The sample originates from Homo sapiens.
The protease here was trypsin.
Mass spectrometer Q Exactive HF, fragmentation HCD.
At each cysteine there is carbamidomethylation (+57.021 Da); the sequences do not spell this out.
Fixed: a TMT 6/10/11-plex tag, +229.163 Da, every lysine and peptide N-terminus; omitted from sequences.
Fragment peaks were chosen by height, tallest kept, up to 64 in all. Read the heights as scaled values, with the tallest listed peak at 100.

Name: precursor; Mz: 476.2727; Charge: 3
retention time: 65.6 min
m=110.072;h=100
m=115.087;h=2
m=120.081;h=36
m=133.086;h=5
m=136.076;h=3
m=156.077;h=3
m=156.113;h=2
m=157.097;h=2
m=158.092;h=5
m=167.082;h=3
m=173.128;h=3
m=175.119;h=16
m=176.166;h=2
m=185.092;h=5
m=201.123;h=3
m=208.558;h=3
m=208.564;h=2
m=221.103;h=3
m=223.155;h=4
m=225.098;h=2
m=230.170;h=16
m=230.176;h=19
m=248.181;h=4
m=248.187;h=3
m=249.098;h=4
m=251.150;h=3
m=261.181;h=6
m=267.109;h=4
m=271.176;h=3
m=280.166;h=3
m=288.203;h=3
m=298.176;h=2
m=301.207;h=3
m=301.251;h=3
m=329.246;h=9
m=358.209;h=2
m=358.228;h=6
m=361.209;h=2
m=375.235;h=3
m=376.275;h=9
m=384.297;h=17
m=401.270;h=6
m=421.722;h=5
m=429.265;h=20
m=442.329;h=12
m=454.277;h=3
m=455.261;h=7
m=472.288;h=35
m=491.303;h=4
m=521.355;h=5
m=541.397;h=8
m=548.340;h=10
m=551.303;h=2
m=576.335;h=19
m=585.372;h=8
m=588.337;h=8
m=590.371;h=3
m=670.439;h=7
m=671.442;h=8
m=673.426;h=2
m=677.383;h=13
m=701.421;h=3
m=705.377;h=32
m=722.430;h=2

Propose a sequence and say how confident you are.
AGAFEHLPSLR
Assignment confidence: high

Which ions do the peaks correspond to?
110.07 imm(H); 120.08 imm(F); 157.10 internal-PS-CO; 158.09 y1-NH3; 167.08 internal-PS-H2O; 173.13 internal-SL-CO; 175.12 y1; 185.09 internal-PS; 201.12 internal-SL; 223.16 internal-HL-CO; 230.17 whole tag; 249.10 internal-EH-H2O; 251.15 internal-HL; 267.11 internal-EH; 271.18 y2-NH3; 280.17 internal-LPS-H2O; 288.20 y2; 298.18 internal-LPS; 301.21 b1; 358.21 y3-NH3; 358.23 b2; 375.24 y3; 401.27 a3; 421.72 b6 2+; 429.27 b3; 454.28 y4-H2O; 455.26 y4-NH3; 472.29 y4; 548.34 a4; 576.34 b4; 585.37 y5; 677.38 a5; 705.38 b5; 722.43 y6

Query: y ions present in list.
y1, y2, y3, y4, y5 and y6.

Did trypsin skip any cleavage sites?
Missed cleavages: none.

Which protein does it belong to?
Trophoblast glycoprotein (TPBG, Q13641), residues 135 to 145.

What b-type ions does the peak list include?
b1, b2, b3, b4, b5 and b6.